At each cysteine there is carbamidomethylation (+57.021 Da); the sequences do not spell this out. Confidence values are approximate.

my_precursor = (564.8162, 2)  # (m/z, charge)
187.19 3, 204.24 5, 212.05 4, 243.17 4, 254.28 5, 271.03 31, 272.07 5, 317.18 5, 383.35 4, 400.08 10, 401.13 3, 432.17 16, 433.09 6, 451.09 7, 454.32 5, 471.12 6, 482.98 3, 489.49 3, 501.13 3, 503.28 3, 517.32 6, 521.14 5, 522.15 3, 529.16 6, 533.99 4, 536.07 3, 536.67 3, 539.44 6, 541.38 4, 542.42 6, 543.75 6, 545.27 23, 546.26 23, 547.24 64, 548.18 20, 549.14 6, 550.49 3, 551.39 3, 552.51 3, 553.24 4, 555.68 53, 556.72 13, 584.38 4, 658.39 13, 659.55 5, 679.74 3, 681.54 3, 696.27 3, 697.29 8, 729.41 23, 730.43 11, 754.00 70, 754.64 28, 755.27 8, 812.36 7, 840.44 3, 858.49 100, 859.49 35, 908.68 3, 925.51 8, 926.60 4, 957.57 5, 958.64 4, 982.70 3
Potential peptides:
* NGVEALLDIGK [near certain, 99%]
Chemical formula: C49H85N13O17; Monoisotopic mass: 1127.6186 Da; Matched intensity: 51%; Bond coverage: 8 of 10; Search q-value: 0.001; Residues whose order the peaks leave open: N1-G2, G10-K11
Fragment annotation: 317.18 y(3), 432.17 y(4), 545.27 y(5), 658.39 y(6), 729.41 y(7), 858.49 y(8), 957.57 y(9), 271.03 b(3), 400.08 b(4), 471.12 b(5), 584.38 b(6), 697.29 b(7), 812.36 b(8), 925.51 b(9), 840.44 y(8)-H2O, 243.17 a(3), 555.68 precursor-H2O^2, 401.13 b(4) 13C, 433.09 y(4) 13C, 659.55 y(6) 13C, 730.43 y(7) 13C, 859.49 y(8) 13C, 926.60 b(9) 13C, 958.64 y(9) 13C

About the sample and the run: The analysed material came from Vibrio cholerae. Sample details: strain: N16961 (El Tor O1); material: culture supernatant; genotype: wild type; medium: LB broth; fraction: gel segment 10. The digesting enzyme was trypsin. The spectra were recorded on LTQ Orbitrap Velos. Fragment m/z values are accurate only to about 0.5.